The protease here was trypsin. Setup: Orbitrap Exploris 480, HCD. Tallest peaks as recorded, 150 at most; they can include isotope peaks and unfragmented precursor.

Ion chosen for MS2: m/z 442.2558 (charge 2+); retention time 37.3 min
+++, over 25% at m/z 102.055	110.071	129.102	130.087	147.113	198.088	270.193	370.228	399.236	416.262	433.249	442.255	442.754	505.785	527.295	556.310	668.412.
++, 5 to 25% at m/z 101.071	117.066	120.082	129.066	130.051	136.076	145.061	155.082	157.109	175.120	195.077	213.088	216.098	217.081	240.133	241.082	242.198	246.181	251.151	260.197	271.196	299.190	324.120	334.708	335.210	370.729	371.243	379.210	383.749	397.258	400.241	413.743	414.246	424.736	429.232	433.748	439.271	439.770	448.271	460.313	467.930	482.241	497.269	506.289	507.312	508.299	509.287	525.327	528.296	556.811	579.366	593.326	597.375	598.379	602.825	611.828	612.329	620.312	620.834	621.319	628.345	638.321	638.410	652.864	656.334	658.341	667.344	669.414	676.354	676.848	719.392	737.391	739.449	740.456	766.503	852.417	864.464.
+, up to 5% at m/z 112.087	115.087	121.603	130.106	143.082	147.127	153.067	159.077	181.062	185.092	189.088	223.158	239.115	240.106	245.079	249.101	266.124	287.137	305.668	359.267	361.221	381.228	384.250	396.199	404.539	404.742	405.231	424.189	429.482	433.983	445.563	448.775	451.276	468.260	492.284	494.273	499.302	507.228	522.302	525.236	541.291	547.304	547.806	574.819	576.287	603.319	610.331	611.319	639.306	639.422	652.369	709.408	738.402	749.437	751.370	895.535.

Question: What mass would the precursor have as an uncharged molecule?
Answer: The expression (m/z − 1.00728) × 2 evaluates to 882.497 Da.

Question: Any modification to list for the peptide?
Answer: None.

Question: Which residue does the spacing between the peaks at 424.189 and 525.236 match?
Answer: The interval measures 101.047 and matches threonine (T), residue mass 101.048.

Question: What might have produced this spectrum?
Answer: GSAAHTLVK - 99%

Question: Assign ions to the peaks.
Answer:
mz,ion
110.071,Imm-H
117.066,a2
129.102,y1-H2O
130.087,y1-NH3
130.106,y1-H2O M+1
145.061,b2
147.113,y1
198.088,b3-H2O
216.098,b3
246.181,y2
287.137,b4
299.190,y5 2+
334.708,y6 2+
335.210,y6 2+ M+1
359.267,y3
361.221,y7-H2O 2+
370.228,y7 2+
370.729,y7 2+ M+1
396.199,a5
404.742,y8-H2O 2+
405.231,y8-NH3 2+
413.743,y8 2+
414.246,y8 2+ M+1
424.189,b5
433.249,parent-H2O 2+
433.748,parent-H2O 2+ M+1
442.255,parent 2+
442.754,parent 2+ M+1
460.313,y4
507.228,b6-H2O
525.236,b6
579.366,y5-H2O
597.375,y5
598.379,y5 M+1
610.331,a7
620.312,b7-H2O
621.319,b7-H2O M+1
638.321,b7
668.412,y6
669.414,y6 M+1
719.392,b8-H2O
737.391,b8
739.449,y7
740.456,y7 M+1

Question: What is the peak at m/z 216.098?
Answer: m/z 216.098 is due to b3, that is, the first 3 residues (GSA), charge 1+.